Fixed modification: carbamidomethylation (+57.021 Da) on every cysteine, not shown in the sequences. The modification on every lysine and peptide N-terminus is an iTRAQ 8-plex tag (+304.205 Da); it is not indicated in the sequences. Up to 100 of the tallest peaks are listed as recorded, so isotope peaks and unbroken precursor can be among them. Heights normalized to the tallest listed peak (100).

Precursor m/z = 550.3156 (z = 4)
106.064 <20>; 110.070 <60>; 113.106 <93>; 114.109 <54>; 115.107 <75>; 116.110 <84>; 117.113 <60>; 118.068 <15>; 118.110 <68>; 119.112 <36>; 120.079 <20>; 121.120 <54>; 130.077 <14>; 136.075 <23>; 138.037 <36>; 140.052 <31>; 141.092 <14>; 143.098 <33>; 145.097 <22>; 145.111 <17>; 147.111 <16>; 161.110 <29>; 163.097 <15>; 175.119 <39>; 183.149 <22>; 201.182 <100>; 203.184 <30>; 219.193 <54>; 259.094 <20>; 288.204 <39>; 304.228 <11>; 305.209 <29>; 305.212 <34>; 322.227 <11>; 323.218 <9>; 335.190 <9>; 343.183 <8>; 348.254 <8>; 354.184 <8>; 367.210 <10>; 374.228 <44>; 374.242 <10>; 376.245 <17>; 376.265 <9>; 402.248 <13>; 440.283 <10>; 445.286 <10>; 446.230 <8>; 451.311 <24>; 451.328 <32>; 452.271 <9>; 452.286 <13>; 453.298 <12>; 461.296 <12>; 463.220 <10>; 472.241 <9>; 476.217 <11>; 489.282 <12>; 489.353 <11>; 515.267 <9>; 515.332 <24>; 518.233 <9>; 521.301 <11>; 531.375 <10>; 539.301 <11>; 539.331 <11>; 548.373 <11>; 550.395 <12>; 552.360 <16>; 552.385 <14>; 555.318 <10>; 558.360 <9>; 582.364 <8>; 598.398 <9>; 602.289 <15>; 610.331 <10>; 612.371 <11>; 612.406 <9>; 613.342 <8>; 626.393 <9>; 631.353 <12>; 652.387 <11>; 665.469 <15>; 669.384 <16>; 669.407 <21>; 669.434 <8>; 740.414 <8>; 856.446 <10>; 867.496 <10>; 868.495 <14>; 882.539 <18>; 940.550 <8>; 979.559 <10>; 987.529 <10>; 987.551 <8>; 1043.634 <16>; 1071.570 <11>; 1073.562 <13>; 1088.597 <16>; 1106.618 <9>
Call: ALHNQHTLPGGVGPIQVR
Certainty: 99%
Mods: only the fixed ones | Molecular formula: C90[13C]7H160N31[15N]O26 | Monoisotopic mass: 2197.2387 Da | Explained intensity: 40% | Cleavages seen: 10 of 17 | Order taken from the database: L2-H3, N4-Q5, H6-T7, P9-V12, Q16-V17
Fragment ions: 175.119 y1, 402.248 y3, 515.332 y4, 612.371 y5, 669.407 y6, 979.559 y10, 376.245 b1, 626.393 b3, 868.495 b5, 1106.618 b7, 652.387 y6-NH3, 987.551 b6-H2O, 1088.597 b7-H2O, 348.254 a1, 598.398 a3, 110.070 imm(H), 305.212 intact tag, 113.106 reporter, 114.109 reporter, 115.107 reporter, 116.110 reporter, 117.113 reporter, 118.110 reporter, 119.112 reporter, 121.120 reporter

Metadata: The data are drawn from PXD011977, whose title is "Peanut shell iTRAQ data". The biological material was derived from Arachis hypogaea. Experimental condition: run type: fraction series; material: shell; extract: high-pH reversed-phase peptide fraction; itraq channels: mixed treatment conditions. Peptides were generated by digestion with trypsin. The instrument in this experiment was TripleTOF 5600.